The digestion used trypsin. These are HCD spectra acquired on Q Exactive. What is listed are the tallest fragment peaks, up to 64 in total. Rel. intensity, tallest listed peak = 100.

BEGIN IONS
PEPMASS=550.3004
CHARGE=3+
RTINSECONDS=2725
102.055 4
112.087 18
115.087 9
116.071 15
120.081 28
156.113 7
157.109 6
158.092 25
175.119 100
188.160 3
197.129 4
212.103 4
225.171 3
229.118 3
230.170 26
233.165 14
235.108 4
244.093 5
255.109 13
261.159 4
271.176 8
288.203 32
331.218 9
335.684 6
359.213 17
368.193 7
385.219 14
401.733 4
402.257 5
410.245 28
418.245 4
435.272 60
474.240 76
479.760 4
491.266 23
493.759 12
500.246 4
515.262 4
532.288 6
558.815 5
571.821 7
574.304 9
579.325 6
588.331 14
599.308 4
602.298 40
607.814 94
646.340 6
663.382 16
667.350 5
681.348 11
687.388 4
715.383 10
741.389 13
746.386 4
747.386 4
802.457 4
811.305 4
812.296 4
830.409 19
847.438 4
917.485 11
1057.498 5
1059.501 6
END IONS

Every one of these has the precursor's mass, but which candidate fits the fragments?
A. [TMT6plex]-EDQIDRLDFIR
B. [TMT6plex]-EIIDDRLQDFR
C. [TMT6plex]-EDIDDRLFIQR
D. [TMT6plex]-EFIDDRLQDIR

A.

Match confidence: very strong
Peak labels: 102.055 immonium E, 112.087 immonium R-NH3, 120.081 immonium F, 157.109 y1-H2O, 158.092 y1-NH3, 175.119 y1, 229.118 int. ID, 230.170 intact tag, 233.165 int. FI-CO, 244.093 int. DQ, 261.159 int. FI, 271.176 y2-NH3, 288.203 y2, 331.218 a1, 359.213 b1, 385.219 int. IDR, 401.733 y6-NH3 2+, 410.245 y6 2+, 418.245 y3-NH3, 435.272 y3, 474.240 b2, 493.759 b6 2+, 500.246 int. DRLD, 532.288 y4-H2O, 574.304 a3, 579.325 y9-H2O 2+, 588.331 y9 2+, 602.298 b3, 607.814 b8 2+, 663.382 y5, 681.348 b9 2+, 687.388 a4, 715.383 b4, 802.457 y6-NH3, 830.409 b5, 917.485 y7-NH3